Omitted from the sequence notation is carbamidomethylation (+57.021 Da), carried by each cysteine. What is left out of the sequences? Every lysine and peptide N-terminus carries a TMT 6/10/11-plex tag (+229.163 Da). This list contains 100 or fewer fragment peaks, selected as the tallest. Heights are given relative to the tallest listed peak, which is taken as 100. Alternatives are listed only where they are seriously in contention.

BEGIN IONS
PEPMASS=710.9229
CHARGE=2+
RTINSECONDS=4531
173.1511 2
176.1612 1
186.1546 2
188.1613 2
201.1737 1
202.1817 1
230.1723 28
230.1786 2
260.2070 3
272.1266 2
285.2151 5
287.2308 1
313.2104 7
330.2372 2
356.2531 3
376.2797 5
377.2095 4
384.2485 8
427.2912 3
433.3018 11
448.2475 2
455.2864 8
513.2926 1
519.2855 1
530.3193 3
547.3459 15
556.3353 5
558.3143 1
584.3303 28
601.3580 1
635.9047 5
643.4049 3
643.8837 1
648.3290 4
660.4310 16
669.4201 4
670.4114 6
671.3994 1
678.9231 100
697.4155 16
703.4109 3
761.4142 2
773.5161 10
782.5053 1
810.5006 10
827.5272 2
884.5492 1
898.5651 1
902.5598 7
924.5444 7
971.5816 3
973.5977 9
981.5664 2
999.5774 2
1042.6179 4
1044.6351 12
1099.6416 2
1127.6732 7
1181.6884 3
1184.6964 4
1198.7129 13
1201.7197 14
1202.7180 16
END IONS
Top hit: M(ox)AAEILNGK - 99%
Elemental formula: C56[13C]8H111N13[15N]2O18S
Error: +10.6 ppm
Backbone bonds with an ion: 8 of 8
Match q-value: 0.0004
Protein match: ABC transporter substrate-binding protein (Dhaf_4553, B8FWQ6)
Location: 278-286
Taxon: Desulfitobacterium hafniense
Observed mass: 1419.831 Da
Fragment matches:
678.9231 p-CH4SO^2+
584.3303 b4-CH4SO
230.1723 tag ion
697.4155 b5-CH4SO
660.4310 y4
547.3459 y3
1044.6351 y8
433.3018 y2
810.5006 b6-CH4SO
773.5161 y5
973.5977 y7
455.2864 b3-CH4SO
384.2485 b2-CH4SO
902.5598 y6
924.5444 b7-CH4SO
376.2797 y1
648.3290 b4
377.2095 b1
643.4049 y4-NH3
530.3193 y3-NH3
981.5664 b8-CH4SO
272.1266 internal AAE
448.2475 b2
761.4142 b5
519.2855 b3
884.5492 y6-H2O

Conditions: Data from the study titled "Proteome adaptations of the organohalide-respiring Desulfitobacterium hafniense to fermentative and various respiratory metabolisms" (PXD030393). The sample derives from Desulfitobacterium hafniense DCB-2. Recorded for this sample: strain: DCB-2; material: cells; extract: OFF-Gel peptide fraction; fraction: 06. The peptides come from proteins digested with trypsin. Data were collected with HCD fragmentation on Orbitrap Fusion Lumos.